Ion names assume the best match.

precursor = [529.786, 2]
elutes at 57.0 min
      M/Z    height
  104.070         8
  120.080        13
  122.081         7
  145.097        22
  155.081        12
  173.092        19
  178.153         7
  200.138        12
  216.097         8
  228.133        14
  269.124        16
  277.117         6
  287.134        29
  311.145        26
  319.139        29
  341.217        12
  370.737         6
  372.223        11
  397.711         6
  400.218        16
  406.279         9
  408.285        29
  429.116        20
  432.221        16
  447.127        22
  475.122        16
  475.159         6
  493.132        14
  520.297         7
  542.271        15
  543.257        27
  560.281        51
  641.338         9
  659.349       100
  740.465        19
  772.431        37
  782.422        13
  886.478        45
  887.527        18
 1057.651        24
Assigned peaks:
319.139	y(2) +YH
432.221	y(3) +L
560.281	y(4) +Q
659.349	y(5) +V
772.431	y(6) +L
886.478	y(7) +N
173.092	b(2) +AT
287.134	b(3) +N
400.218	b(4) +L
542.271	y(4)-H2O
543.257	y(4)-NH3
155.081	b(2)-H2O
269.124	b(3)-H2O
145.097	a(2)
372.223	a(4)
200.138	int(NL-CO)
216.097	int(TN)
228.133	int(NL)
341.217	int(LVQ)
Leading candidate: ATNLVQLYH (almost certain)
Modified residues: none | Explained intensity: 63% | Organism: Homo sapiens | Observed mass: 1057.557 Da | Stretches of unproven order: A1-T2, Y8-H9

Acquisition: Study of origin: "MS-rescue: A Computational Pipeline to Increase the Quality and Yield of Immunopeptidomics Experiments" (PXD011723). organism=Homo sapiens. Experimental condition: strain: Jurkat; material: cells; health: T-cell acute lymphoblastic leukemia; treatment: lysis with sodium deoxycholate; dose: 0.25% (w/v); extract: HLA class I immunoprecipitation (W6/32); fraction: pooled odd fractions. Data were acquired on peptides that had not been treated with a protease. Instrument | Orbitrap Fusion Lumos.